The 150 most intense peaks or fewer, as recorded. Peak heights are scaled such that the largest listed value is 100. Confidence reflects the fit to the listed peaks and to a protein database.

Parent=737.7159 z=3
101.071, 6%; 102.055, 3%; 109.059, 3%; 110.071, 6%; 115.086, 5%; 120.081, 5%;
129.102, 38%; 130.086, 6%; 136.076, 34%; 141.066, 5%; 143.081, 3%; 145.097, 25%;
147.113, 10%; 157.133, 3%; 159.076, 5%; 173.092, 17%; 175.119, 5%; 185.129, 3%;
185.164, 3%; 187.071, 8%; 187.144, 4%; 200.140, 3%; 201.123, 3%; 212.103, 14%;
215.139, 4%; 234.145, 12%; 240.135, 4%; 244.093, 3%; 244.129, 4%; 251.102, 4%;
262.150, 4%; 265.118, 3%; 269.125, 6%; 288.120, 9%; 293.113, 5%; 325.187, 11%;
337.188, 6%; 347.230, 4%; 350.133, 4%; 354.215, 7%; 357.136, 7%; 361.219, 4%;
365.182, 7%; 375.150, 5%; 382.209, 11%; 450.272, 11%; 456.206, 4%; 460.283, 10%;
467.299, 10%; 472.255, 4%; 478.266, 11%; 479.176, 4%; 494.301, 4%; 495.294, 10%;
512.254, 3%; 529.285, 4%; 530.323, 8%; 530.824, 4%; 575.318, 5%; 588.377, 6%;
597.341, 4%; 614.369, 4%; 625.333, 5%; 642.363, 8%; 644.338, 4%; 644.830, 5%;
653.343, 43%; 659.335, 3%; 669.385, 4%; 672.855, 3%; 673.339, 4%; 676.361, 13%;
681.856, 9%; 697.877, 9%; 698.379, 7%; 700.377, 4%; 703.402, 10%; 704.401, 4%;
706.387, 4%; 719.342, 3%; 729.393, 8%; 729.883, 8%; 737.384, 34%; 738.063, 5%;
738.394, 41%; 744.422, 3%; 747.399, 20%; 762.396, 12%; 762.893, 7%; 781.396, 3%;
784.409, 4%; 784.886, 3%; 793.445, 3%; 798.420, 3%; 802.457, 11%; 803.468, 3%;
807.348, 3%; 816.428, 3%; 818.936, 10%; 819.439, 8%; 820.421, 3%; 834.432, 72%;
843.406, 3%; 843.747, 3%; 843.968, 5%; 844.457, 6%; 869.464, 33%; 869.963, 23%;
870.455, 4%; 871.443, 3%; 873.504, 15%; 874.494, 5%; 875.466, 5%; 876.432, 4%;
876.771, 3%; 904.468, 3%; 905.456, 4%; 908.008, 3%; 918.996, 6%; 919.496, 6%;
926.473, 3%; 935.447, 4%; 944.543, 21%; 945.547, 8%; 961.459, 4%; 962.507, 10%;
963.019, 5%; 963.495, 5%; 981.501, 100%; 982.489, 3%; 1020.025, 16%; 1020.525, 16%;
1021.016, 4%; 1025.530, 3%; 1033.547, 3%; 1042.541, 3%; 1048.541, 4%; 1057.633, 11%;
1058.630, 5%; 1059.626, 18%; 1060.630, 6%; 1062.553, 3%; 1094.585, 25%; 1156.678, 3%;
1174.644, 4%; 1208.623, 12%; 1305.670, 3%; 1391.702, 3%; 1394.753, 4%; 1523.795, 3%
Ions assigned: 147.113 = y1+ +K, 234.145 = y2+ +S, 347.230 = y3+ +I, 494.301 = y4+ +F, 1059.626 = y9+, 530.323 = y9++, 1174.644 = y10+ +D, 1394.753 = y12+ +GY, 697.877 = y12++, 1523.795 = y13+ +E, 762.396 = y13++, 818.936 = y14++ +L, 869.464 = y15++ +T, 918.996 = y16++ +V, 962.507 = y17++ +S, 1020.025 = y18++ +D, 173.092 = b2+ +TA, 288.120 = b3+ +D, 375.150 = b4+ +S, 129.102 = y1-H2O+, 130.086 = y1-NH3+, 357.136 = b4-H2O+, 456.206 = b5-H2O+, 145.097 = a2+, 350.133 = int. EGY, 101.071 = immonium Q, 102.055 = immonium E, 120.081 = immonium F, 136.076 = immonium Y, 530.824 = y9++ iso1, 698.379 = y12++ iso1, 762.893 = y13++ iso1, 819.439 = y14++ iso1, 869.963 = y15++ iso1, 919.496 = y16++ iso1, 1020.525 = y18++ iso1, 1060.630 = y9+ iso1
Sequence: TADSVTLEGYDPARQLFISK [99%]
Modified residues: none
Chemical formula: C98H155N25O33
Mass error: +1.8 ppm
Matched intensity: 31%
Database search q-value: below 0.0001
Protein's organism: Akkermansia muciniphila
Another precursor seems to contribute: LGPNLFSATDVVSR (2+, m/z 738.40): 175.119 = y1+, 262.150 = y2+, 361.219 = y3+, 382.209 = b4+, 495.294 = b5+, 575.318 = y5+, 642.363 = b6+, 676.361 = y6+, 729.393 = b7+, 747.399 = y7+, 834.432 = y8+, 981.501 = y9+, 1094.585 = y10+, 1208.623 = y11+

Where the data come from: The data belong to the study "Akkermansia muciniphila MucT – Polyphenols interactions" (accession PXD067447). The biological source of the sample is Akkermansia muciniphila ATCC BAA-835. The proteins underwent trypsin digestion. Fragmentation was carried out by HCD, with Orbitrap Exploris 480 as the instrument.